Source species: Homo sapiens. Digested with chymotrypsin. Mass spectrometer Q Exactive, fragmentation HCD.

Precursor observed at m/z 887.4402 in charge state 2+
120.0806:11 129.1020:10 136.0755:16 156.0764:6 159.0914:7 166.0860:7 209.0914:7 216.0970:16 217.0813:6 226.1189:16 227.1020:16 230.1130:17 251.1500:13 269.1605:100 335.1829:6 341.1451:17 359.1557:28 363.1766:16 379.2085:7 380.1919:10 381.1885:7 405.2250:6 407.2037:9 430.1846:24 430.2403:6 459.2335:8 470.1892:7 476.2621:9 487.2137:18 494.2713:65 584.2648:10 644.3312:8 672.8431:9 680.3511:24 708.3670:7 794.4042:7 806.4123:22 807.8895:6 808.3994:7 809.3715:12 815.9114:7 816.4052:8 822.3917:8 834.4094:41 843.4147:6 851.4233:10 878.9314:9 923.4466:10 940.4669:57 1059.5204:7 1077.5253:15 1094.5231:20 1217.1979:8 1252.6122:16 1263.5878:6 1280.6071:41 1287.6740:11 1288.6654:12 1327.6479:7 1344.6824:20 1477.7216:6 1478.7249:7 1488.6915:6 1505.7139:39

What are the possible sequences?
#1 (ac)-TTNAGPLHPYWPQHL (very strong, 99%)

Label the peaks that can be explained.
269.16,y2
494.27,y4
680.35,y5
843.41,y6
940.47,y7
1077.53,y8
644.33,y10++
1344.68,y11
672.84,y11++
708.37,y12++
815.91,y14++
359.16,b3
487.21,b5
584.26,b6
834.41,b8
1094.52,b10
1280.61,b11
1505.71,b13
251.15,y2-H2O
379.21,y3-H2O
380.19,y3-NH3
476.26,y4-H2O
923.45,y7-NH3
1327.65,y11-NH3
227.10,b2-H2O
341.15,b3-H2O
470.19,b5-NH3
816.41,b8-H2O
1263.59,b11-NH3
1488.69,b13-NH3
806.41,a8
1252.61,a11
1477.72,a13
878.93,precursor-NH3++
216.10,internal TN
226.12,internal PQ
363.18,internal PQH
405.23,internal GPLH
809.37,internal PYWPQH
136.08,immonium Y
159.09,immonium W
1478.72,a13 13C